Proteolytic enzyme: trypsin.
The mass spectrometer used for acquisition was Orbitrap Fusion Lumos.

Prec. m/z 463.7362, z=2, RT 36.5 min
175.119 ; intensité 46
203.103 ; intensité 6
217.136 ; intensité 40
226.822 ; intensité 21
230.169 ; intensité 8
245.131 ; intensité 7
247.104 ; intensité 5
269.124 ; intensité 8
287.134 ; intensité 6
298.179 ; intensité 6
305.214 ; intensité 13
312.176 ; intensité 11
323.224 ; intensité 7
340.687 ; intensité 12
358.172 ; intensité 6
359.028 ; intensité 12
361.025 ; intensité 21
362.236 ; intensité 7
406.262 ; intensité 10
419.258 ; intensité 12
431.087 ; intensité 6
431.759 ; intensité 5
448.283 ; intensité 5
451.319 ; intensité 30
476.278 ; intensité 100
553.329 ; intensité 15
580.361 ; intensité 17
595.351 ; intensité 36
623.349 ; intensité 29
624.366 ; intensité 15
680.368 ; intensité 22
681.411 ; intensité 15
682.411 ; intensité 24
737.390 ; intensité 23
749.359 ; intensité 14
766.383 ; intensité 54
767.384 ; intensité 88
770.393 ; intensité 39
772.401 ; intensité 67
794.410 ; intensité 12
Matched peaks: 247.10 (y3), 362.24 (b1), 419.26 (b2), 476.28 (b3), 623.35 (b4), 680.37 (b5), 737.39 (b6), 794.41 (b7), 448.28 (a3), 595.35 (a4), 305.21 (whole tag)
Best candidate: (tmtpro)-GGGFGGGN (high, 99%)
Elemental formula: C33[13C]7H60N10[15N]2O13; Theoretical neutral mass: 925.4578 Da; Error: +0.0 ppm; Explained intensity: 30%; Order taken from the database: none